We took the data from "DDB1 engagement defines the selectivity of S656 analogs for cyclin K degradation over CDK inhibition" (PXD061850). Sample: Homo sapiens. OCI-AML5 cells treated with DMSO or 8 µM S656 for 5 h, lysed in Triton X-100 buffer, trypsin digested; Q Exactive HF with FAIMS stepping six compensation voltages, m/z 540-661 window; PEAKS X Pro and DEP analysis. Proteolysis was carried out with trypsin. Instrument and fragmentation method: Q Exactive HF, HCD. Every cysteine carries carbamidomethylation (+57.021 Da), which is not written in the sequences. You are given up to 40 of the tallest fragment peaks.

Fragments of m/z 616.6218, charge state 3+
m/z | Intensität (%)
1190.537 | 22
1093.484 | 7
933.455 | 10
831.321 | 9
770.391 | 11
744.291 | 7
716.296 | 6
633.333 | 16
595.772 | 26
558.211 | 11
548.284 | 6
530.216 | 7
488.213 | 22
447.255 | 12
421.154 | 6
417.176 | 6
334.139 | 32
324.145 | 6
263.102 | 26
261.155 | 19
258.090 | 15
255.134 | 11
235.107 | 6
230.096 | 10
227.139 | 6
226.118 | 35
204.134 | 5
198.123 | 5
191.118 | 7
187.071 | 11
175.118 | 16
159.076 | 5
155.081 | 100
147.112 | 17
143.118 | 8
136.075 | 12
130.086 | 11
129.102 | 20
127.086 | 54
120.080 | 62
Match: [+26.0157]-AGAFDAVPCYHWSVGGK (confidence 0.90)
Mods: an acetaldehyde adduct on the N-terminus
Calculated mass: 1846.8461 Da
Mass error: -1.4 ppm
Source protein: Monofunctional C1-tetrahydrofolate synthase, mitochondrial (MTHFD1L, Q6UB35)
Position in protein: 820-836
Species: Homo sapiens
Residues the ladder does not order: A1-G2, F4-D5, A6-V7, S13-V14
Fragment matches:
120.080 → Imm-F
127.086 → a2+
129.102 → y1-H2O+
130.086 → y1-NH3+
136.075 → Imm-Y
147.112 → y1+
155.081 → b2+
159.076 → internal DA-CO
187.071 → internal DA
198.123 → a3+
204.134 → y2+
226.118 → b3+
230.096 → internal PC-CO
235.107 → internal FD-CO
258.090 → internal PC
261.155 → y3+
263.102 → internal FD
324.145 → internal HW
334.139 → internal AFD
421.154 → internal PCY
447.255 → y5+
488.213 → b5+
558.211 → internal PCYH
595.772 → y10++
633.333 → y6+
744.291 → internal PCYHW
770.391 → y7+
831.321 → internal PCYHWS
933.455 → y8+
1093.484 → y9+
1190.537 → y10+